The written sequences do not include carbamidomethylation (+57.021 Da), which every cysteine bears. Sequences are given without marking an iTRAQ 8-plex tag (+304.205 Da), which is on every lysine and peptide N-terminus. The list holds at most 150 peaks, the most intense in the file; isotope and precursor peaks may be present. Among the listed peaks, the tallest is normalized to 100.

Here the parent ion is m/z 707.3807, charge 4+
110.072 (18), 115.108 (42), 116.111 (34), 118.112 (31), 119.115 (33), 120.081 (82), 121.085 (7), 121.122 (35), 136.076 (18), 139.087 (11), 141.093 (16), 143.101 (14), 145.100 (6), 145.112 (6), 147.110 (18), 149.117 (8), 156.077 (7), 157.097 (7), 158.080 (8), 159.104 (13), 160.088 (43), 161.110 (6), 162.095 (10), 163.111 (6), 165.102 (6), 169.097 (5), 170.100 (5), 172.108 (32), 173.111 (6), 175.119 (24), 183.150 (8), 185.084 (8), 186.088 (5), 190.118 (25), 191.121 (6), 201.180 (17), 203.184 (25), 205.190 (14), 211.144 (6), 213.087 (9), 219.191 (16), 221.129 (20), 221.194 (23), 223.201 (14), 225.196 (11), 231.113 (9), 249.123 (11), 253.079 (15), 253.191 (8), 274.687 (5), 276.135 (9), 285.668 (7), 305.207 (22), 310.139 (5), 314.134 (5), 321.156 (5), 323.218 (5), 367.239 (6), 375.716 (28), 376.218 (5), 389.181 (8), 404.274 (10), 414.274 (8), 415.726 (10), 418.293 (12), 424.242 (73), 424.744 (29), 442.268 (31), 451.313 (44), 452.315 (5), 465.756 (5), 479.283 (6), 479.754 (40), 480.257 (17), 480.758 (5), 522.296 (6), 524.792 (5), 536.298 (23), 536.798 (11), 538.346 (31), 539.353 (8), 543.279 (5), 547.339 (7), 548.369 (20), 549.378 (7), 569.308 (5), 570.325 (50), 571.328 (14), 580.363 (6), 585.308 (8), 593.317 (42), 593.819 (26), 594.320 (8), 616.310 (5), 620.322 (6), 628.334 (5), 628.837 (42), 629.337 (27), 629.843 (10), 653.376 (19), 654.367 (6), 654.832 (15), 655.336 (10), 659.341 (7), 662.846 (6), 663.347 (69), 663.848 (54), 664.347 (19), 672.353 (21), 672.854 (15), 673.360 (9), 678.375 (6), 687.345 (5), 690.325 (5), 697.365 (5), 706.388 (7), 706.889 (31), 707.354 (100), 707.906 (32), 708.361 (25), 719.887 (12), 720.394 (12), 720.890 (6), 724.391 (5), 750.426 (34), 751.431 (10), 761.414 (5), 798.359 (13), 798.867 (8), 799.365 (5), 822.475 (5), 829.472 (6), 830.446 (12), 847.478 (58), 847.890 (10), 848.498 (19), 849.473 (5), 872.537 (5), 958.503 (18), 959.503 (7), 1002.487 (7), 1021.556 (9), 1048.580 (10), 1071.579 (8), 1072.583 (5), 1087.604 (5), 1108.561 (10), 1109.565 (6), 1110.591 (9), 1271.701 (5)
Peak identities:
* 424.24 = y5++
* 663.35 = b9-H2O++
* 847.48 = y5
* 663.85 = b9-H2O++ iso1
* 570.33 = b2
* 451.31 = y1
* 593.32 = b7++
* 628.84 = b8++
* 115.11 = reporter ion
* 479.75 = b5++
* 121.12 = reporter ion
* 750.43 = y4
* 116.11 = reporter ion
* 119.12 = reporter ion
* 538.35 = y2
* 442.27 = b1
* 118.11 = reporter ion
* 424.74 = y5++ iso1
* 375.72 = y4++
* 629.34 = b8++ iso1
* 593.82 = b7++ iso1
* 536.30 = b6++
* 672.35 = b9++
* 221.13 = FT-CO internal
* 664.35 = b9-H2O++ iso2
* 653.38 = y3
* 958.50 = b5
* 136.08 = immonium Y
* 110.07 = immonium H
* 480.26 = b5++ iso1
* 672.85 = b9++ iso1
* 571.33 = b2 iso1
* 720.39 = b10-H2O++ iso1
* 719.89 = b10-H2O++
* 830.45 = b4
* 249.12 = FT internal
* 536.80 = b6++ iso1
* 751.43 = y4 iso1
* 629.84 = b8++ iso2
* 415.73 = b4++
* 231.11 = FT-H2O internal
* 673.36 = b9++ iso2
* 213.09 = PD internal
* 276.14 = FQ internal
* 594.32 = b7++ iso2
* 414.27 = a1
* 389.18 = QPY internal
* 1071.58 = b6
* 539.35 = y2 iso1
* 285.67 = b2++
* 959.50 = b5 iso1
* 720.89 = b10-H2O++ iso2
* 620.32 = b8-NH3++
* 829.47 = y5-H2O
* 310.14 = PPD internal
* 452.32 = y1 iso1
* 687.35 = PYQLNA internal
* 1072.58 = b6 iso1
* 616.31 = PYQLN internal
* 186.09 = NA internal
* 480.76 = b5++ iso2
* 376.22 = y4++ iso1
Best match: HQPYQLNASLFTFQPPDSK
Estimated confidence: 99%
Modified residues: only the fixed ones; Explained intensity: 54%; Bond coverage: 13 of 18; Protein's organism: Sus scrofa; Precursor neutral mass: 2825.494 Da

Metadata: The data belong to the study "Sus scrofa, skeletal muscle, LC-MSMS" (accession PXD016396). The sample was sourced from Sus scrofa domesticus. Enzymatic digestion was performed using trypsin. The mass spectrometer used was Orbitrap Fusion, with HCD as the fragmentation method.